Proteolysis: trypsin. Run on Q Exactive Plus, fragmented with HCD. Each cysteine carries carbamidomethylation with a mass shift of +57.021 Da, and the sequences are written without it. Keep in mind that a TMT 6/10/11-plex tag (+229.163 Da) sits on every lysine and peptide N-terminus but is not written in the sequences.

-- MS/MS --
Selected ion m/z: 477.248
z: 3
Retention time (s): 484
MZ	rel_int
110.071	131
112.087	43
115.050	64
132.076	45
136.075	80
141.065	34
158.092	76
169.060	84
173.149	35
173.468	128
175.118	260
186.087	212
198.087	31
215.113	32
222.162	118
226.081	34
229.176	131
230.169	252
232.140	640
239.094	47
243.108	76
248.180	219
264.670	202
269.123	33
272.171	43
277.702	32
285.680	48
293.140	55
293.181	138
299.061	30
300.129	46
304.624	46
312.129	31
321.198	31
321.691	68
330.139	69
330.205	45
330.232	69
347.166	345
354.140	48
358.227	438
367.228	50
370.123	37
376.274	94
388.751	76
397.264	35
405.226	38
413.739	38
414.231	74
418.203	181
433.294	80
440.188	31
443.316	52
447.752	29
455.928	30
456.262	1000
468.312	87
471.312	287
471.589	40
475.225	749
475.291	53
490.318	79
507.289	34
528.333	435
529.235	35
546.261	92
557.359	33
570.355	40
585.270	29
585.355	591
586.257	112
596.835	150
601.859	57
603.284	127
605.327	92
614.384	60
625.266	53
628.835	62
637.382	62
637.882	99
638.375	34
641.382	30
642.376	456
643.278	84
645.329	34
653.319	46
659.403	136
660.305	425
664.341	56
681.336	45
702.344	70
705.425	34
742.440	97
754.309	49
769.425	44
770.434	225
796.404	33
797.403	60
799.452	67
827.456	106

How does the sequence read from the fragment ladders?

Neutral precursor mass: 1428.722 Da, from m/z 477.248 at charge 3+.

y series, read from the C-terminus, starting from water plus a proton (19.018):
y1 175.118: +156.100 = R
y2 232.140: +57.022 = G
y3 347.166: +115.026 = possibly D
y4 418.203: +71.037 = A
y5 475.225: +57.022 = G
y6 603.284: +128.059 = Q
y7 660.305: +57.021 = G
MH+ - last y ion: 769.42 = a gap, not read here

b ladder, starting at 1.007 for a proton, read from the N-terminus:
b1 358.227: +357.220 = Q with the terminal +229.16
b2 471.312: +113.085 = L/I
b3 528.333: +57.021 = G
b4 585.355: +57.022 = G
b5 642.376: +57.021 = G
b6 770.434: +128.058 = Q
b7 827.456: +57.022 = G

So far the sequence reads QLGGGQGQGA{115.026}GR, with masses in place of the unread parts. Read L as L or I.

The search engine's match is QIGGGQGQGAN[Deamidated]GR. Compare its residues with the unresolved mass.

N[Deamidated] weighs 115.027, for the gap of 115.026.
The peptide's calculated mass is 1428.727 Da.

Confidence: confident
What each peak is: 175.118 = y1 | 232.140 = y2 | 347.166 = y3 | 418.203 = y4 | 475.225 = y5 | 603.284 = y6 | 660.305 = y7 | 358.227 = b1 | 471.312 = b2 | 528.333 = b3 | 585.355 = b4 | 642.376 = b5 | 770.434 = b6 | 827.456 = b7 | 158.092 = y1-NH3 | 215.113 = y2-NH3 | 330.139 = y3-NH3 | 586.257 = y6-NH3 | 643.278 = y7-NH3 | 330.232 = a1 | 443.316 = a2 | 557.359 = a4 | 614.384 = a5 | 742.440 = a6 | 115.050 = int GG | 186.087 = int GQ | 243.108 = int GGQ | 300.129 = int GGGQ | 112.087 = imm. R-NH3 | 230.169 = intact tag